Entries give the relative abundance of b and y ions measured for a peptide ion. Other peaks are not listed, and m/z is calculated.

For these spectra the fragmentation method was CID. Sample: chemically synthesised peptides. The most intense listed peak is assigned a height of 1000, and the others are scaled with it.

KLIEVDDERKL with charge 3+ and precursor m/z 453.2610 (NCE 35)
615.340,1000 <y10^2>
558.798,680 <y9^2>
330.687,630 <y5^2>
273.174,310 <y4^2>
437.735,290 <y7^2>
613.841,190 <b10^2>
813.435,150 <b7>
698.408,140 <b6>
502.256,120 <y8^2>
208.653,100 <y3^2>
416.298,60 <y3>
484.313,60 <b4>
660.367,60 <y5>
775.394,60 <y6>
388.201,50 <y6^2>
545.341,40 <y4>
242.186,30 <b2>
242.660,30 <b4^2>
874.463,30 <y7>
355.270,20 <b3>
549.793,20 <b9^2>
583.381,20 <b5>
942.478,20 <b8>
1003.505,20 <y8>
260.197,10 <y2>

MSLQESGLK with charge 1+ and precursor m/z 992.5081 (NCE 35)
404.250,1000 <y4>
533.293,550 <y5>
774.436,510 <y7>
846.403,390 <b8>
661.352,290 <y6>
733.319,260 <b7>
861.468,180 <y8>
589.265,160 <b5>
317.218,110 <y3>
460.222,100 <b4>
676.297,90 <b6>
332.164,40 <b3>

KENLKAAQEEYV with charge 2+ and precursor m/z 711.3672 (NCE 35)
652.828,1000 <b11^2>
571.296,210 <b10^2>
1141.585,210 <b10>
485.272,190 <b4>
613.367,150 <b5>
883.500,150 <b8>
667.293,140 <y5>
755.441,140 <b7>
684.404,130 <b6>
1012.542,120 <b9>
937.463,110 <y8>
281.150,90 <y2>
1050.547,50 <y9>
372.188,40 <b3>
506.775,40 <b9^2>
647.320,40 <y11^2>
809.368,40 <y7>
539.235,30 <y4>
738.330,30 <y6>
442.253,20 <b8^2>
582.798,20 <y10^2>
410.192,10 <y3>

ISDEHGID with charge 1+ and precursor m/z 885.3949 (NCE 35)
752.357,1000 <b7>
639.273,310 <b6>
582.252,250 <b5>
441.209,110 <y4>
570.252,70 <y5>
685.279,70 <y6>
772.311,40 <y7>

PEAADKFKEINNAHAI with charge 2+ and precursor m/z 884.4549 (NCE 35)
818.908,1000 <b15^2>
639.321,875 <y6>
783.389,625 <b14^2>
484.204,312 <b5>
771.407,312 <y14^2>
340.198,188 <y3>
752.405,188 <y7>
411.235,125 <y4>
612.299,125 <b6>
759.367,125 <b7>
1129.589,125 <b10>
1156.611,125 <y10>
1284.706,125 <y11>
369.177,62 <b4>
622.320,62 <b11^2>
714.859,62 <b13^2>
1009.543,62 <y9>

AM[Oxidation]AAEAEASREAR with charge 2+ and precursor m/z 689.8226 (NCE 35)
246.156,1000 <y2>
1133.489,878 <b11>
445.228,500 <y8^2>
580.786,311 <y11^2>
1204.526,178 <b12>
889.449,144 <y8>
375.199,78 <y3>
1004.447,78 <b10>
219.080,56 <b2>
490.197,56 <b5>
561.234,56 <b6>
602.767,56 <b12^2>
618.332,56 <y5>
345.188,44 <y6^2>
545.268,44 <y10^2>
654.304,44 <y12^2>
290.117,33 <b3>
361.154,33 <b4>
509.749,33 <y9^2>
531.300,33 <y4>
567.248,33 <b11^2>
761.313,33 <b8>
818.411,33 <y7>
502.727,22 <b10^2>
848.345,22 <b9>
1018.491,22 <y9>
1089.528,11 <y10>
1160.565,11 <y11>

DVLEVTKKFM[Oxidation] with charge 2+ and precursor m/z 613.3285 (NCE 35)
506.281,1000 <y8^2>
670.359,590 <y5>
769.428,520 <y6>
556.298,450 <b5>
441.217,370 <y3>
898.470,350 <y7>
457.229,290 <b4>
215.103,220 <b2>
569.312,200 <y4>
449.739,190 <y7^2>
328.187,170 <b3>
313.122,120 <y2>
913.535,120 <b8>
1011.554,110 <y8>
1060.604,90 <b9>
385.217,80 <y6^2>
530.805,70 <b9^2>
657.345,70 <b6>
335.683,20 <y5^2>

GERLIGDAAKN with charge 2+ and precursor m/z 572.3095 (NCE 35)
883.463,1000 <b9>
741.389,430 <b7>
812.426,230 <b8>
403.230,170 <y4>
626.362,110 <b6>
479.277,90 <y9^2>
506.283,90 <b10^2>
1011.558,90 <b10>
261.156,60 <y2>
456.257,60 <b4>
543.799,50 <y10^2>
518.257,40 <y5>
343.172,30 <b3>
688.362,30 <y7>
801.446,30 <y8>
332.193,20 <y3>
406.717,20 <b8^2>
442.235,20 <b9^2>
371.198,10 <b7^2>

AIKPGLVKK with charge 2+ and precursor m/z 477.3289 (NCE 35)
641.434,1000 <y6>
385.268,510 <y7^2>
769.529,190 <y7>
807.545,190 <b8>
679.450,90 <b7>
441.810,70 <y8^2>
147.113,40 <y1>
275.208,40 <y2>
185.128,30 <b2>
404.276,30 <b8^2>
544.382,30 <y5>
580.382,30 <b6>
313.223,20 <b3>
374.276,20 <y3>
467.298,20 <b5>
410.276,10 <b4>
487.360,10 <y4>